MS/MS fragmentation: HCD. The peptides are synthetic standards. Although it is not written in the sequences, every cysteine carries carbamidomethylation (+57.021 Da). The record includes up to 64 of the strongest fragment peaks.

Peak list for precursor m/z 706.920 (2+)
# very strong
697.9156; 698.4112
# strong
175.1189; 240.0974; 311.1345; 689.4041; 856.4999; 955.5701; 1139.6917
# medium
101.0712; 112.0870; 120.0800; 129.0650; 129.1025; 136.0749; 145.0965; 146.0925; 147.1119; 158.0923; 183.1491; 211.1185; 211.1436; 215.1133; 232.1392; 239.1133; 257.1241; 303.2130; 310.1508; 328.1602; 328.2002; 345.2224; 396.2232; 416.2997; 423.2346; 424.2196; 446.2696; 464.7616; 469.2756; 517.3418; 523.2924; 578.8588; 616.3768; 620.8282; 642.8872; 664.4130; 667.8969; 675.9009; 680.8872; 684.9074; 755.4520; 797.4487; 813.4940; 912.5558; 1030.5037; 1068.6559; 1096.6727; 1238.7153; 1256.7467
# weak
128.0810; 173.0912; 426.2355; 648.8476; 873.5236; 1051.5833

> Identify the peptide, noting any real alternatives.
QQALVTRVATLGR
Reliability: 99%
Competing matches: none in contention

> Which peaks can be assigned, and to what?
698.41 -> p-H2O^2+i, 697.92 -> p-H2O^2, 175.12 -> y1, 311.13 -> b3-NH3, 856.50 -> y8-NH3, 955.57 -> y9-NH3, 1139.69 -> y11-NH3, 240.10 -> b2-NH3, 257.12 -> b2, 1068.66 -> y10-NH3, 616.38 -> y6, 328.16 -> b3, 239.11 -> b2-H2O, 424.22 -> b4-NH3, 310.15 -> b3-H2O, 1238.72 -> b12, 755.45 -> y7-NH3, 112.09 -> imm. R-NH3, 101.07 -> a1, 158.09 -> y1-NH3, 423.23 -> b4-H2O, 446.27 -> y4, 145.10 -> AT-CO internal, 215.11 -> y2-NH3, 232.14 -> y2, 345.22 -> y3, 642.89 -> y12^2, 578.86 -> y11^2, 328.20 -> y3-NH3, 1051.58 -> b10-NH3, 873.52 -> y8, 173.09 -> AT internal

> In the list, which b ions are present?
b2, b3 and b12.

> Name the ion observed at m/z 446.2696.
The peak at m/z 446.2696 comes from y4, that is, the last 4 residues (TLGR), charge 1+.

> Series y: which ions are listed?
y1, y2, y3, y4, y6, y8, y11 and y12.